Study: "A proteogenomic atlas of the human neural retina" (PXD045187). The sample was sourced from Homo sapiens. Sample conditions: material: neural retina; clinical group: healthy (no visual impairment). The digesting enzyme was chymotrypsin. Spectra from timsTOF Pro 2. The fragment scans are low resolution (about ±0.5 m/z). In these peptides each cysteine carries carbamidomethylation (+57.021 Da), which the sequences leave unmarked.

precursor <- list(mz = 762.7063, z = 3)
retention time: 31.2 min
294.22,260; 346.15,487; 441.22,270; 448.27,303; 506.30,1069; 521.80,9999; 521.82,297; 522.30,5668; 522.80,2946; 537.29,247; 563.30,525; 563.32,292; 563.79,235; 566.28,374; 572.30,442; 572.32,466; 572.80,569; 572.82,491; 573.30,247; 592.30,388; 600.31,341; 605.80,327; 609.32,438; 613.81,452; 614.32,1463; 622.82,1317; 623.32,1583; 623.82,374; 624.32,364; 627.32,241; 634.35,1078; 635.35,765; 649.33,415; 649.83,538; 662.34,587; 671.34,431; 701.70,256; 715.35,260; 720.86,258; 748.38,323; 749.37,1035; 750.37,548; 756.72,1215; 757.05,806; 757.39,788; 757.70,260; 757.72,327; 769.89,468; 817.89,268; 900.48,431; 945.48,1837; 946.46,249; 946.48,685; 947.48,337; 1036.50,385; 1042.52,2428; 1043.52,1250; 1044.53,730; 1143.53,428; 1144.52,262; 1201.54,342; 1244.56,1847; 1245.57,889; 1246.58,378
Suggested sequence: NTLDRWIDETPPVDQPSRF, probability 90%
Modified residues: none
Chemical formula: C101H152N28O33
Theoretical neutral mass: 2285.1077 Da
Precursor mass error: -4.6 ppm
Matched intensity: 46%
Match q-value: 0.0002
Protein's organism: Homo sapiens
Identified fragments: y4 = 506.30 | y5 +Q = 634.35 | y6 +D = 749.37 | y8 +PV = 945.48 | y9 +P = 1042.52 | y9++ = 521.80 | b5 = 600.31 | b10 = 1244.56 | b10++ = 622.82 | b11++ +P = 671.34 | precursor-H2O+++ = 756.72 | y6 isotope = 750.37 | y8 isotope = 946.46 | y9 isotope = 1043.52 | b10 isotope = 1245.57